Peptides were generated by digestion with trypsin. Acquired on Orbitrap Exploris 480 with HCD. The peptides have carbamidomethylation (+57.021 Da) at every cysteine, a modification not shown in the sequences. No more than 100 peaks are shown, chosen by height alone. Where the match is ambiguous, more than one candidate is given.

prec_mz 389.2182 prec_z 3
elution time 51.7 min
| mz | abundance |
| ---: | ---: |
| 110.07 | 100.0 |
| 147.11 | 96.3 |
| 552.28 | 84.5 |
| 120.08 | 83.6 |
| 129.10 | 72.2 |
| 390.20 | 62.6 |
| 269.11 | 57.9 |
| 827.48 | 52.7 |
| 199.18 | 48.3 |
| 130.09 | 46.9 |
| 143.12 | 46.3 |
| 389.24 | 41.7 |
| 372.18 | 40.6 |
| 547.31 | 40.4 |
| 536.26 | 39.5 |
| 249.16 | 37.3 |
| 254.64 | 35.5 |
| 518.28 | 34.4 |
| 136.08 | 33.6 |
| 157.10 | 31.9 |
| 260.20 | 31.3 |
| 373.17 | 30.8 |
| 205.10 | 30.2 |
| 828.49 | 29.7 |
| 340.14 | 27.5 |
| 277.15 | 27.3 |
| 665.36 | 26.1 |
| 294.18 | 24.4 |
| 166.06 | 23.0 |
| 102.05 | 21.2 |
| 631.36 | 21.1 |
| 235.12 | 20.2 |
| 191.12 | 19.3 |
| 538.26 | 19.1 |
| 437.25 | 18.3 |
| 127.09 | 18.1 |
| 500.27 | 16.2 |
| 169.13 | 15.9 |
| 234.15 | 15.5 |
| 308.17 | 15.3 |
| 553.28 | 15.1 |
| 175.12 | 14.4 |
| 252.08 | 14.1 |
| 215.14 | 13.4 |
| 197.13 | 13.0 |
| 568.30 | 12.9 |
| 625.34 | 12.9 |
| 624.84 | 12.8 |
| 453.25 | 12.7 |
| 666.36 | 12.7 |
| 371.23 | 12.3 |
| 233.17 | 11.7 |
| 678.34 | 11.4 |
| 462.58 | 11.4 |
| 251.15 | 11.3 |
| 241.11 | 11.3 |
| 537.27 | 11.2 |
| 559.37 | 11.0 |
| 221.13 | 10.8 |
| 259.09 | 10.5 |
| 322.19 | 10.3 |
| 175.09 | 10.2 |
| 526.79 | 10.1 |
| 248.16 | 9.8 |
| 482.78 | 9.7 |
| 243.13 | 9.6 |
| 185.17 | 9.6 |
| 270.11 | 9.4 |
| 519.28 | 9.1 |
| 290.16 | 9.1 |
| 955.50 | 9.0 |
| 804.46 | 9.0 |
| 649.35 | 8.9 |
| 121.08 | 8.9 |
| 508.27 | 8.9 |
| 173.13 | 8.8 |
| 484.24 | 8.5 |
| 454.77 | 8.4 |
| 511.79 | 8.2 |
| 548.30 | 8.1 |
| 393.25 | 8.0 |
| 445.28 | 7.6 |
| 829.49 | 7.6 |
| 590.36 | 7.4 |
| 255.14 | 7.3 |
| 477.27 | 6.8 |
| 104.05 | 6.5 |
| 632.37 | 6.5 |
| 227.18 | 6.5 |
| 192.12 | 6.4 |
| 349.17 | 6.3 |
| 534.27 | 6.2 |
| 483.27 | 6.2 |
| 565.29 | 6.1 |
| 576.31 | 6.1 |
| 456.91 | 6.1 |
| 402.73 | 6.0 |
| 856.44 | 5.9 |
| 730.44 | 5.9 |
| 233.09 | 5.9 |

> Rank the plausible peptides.
IFTDVIKN[Deamidated]SK, probability 99%

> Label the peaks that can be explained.
imm. F (120.08) | imm. F+i (121.08) | y1-H2O (129.10) | y1-NH3 (130.09) | y1 (147.11) | y3²⁺ (175.09) | a2 (233.17) | y2 (234.15) | y3 (349.17) | y7²⁺ (402.73) | y8²⁺ (453.25) | y4 (477.27) | y9-NH3²⁺ (518.28) | y9²⁺ (526.79) | b5 (576.31) | y5 (590.36) | y7 (804.46)